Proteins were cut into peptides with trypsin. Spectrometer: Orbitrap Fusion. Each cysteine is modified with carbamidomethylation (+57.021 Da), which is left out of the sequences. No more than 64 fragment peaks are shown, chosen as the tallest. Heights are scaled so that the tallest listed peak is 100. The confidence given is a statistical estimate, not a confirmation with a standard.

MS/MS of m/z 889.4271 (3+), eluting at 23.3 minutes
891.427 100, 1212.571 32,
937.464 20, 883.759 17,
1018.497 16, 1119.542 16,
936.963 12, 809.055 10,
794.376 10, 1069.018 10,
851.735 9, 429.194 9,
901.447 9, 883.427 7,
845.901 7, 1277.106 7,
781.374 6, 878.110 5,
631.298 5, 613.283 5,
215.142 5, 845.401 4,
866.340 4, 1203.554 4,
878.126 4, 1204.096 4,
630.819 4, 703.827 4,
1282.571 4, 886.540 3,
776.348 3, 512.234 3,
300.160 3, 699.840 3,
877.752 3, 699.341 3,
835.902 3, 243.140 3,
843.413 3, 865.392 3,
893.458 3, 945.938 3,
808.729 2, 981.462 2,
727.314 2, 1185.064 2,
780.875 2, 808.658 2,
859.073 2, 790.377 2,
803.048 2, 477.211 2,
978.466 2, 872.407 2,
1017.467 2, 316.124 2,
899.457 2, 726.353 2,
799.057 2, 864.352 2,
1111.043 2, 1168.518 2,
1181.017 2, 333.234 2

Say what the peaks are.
{"y11++": 630.819, "y12++ +H": 699.341, "y13++ +Y": 780.875, "y15++ +IQ": 901.447, "y16++ +A": 936.963, "y17++ +Y": 1018.497, "y18++ +T": 1069.018, "y19++ +T": 1119.542, "y21++ +GE": 1212.571, "y22++ +E": 1277.106, "y22+++": 851.735, "b3 +IEG": 300.160, "b4 +E": 429.194, "b6 +TT": 631.298, "b8 +YA": 865.392, "b9 +I": 978.466, "b12++ +QYH": 703.827, "y14-H2O++": 835.902, "y19-NH3++": 1111.043, "y21-H2O++": 1203.554, "b5-H2O": 512.234, "b6-H2O": 613.283, "b7-H2O": 776.348, "a2": 215.142, "precursor-H2O+++": 883.427, "precursor-NH3+++": 883.759, "y12++ M+1": 699.840, "y16++ M+1": 937.464}

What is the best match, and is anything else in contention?
IEGETTYAIQYHPEVYHSTDGKK - 0.99